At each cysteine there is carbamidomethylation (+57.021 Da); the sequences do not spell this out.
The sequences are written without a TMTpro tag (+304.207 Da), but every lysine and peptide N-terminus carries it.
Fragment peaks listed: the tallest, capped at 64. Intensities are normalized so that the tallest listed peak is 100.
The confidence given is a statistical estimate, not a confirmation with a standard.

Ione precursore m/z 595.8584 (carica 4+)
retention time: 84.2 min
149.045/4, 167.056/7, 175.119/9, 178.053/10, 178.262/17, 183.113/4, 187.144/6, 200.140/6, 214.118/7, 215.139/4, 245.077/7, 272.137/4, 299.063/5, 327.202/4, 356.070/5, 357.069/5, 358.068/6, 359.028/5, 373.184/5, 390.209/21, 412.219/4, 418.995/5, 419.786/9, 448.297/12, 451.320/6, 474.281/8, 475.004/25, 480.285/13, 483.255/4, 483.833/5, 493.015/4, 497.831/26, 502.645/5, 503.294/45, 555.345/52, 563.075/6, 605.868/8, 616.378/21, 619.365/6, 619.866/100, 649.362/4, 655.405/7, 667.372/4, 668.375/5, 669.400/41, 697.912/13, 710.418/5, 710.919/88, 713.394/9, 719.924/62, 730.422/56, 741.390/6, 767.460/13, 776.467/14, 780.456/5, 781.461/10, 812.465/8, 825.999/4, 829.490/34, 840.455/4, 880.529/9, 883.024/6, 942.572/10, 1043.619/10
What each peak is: 175.119 (y(1)), 187.144 (internal-TI-CO), 214.118 (internal-VN), 215.139 (internal-TI), 245.077 (internal-DE), 272.137 (y(2)-NH3), 327.202 (internal-IVN), 373.184 (y(3)-NH3), 390.209 (y(3)), 419.786 (b(2)++), 448.297 (b(3)++), 497.831 (b(4)++), 503.294 (y(4)), 555.345 (b(5)++), 616.378 (y(5)), 619.866 (b(6)++), 669.400 (b(7)++), 710.919 (b(8)-H2O++), 713.394 (y(6)-NH3), 719.924 (b(8)++), 730.422 (y(6)), 767.460 (b(9)-H2O++), 776.467 (b(9)++), 812.465 (y(7)-NH3), 825.999 (b(10)++), 829.490 (y(7)), 883.024 (b(11)++), 942.572 (y(8)), 1043.619 (y(9))
Top candidate: TKGVDEVTIVNILTNR
Confidence: 0.99
Mods: only the fixed ones | Formula: C92[13C]14H184N24[15N]4O32 | Mass error: +2.6 ppm | Explained intensity: 74% | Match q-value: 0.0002 | Protein match: Annexin A2 (Anxa2, P07356) | Position in protein: 48-63

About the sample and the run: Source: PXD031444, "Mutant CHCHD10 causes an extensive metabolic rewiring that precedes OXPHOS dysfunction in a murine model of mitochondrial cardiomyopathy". Species sampled: Mus musculus. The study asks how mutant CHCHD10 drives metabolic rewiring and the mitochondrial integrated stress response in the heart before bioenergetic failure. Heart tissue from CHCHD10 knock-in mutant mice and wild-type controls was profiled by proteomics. Sample details: material: heart. The digesting enzyme was trypsin. For these measurements the instrument was Orbitrap Fusion Lumos and fragmentation was done by HCD.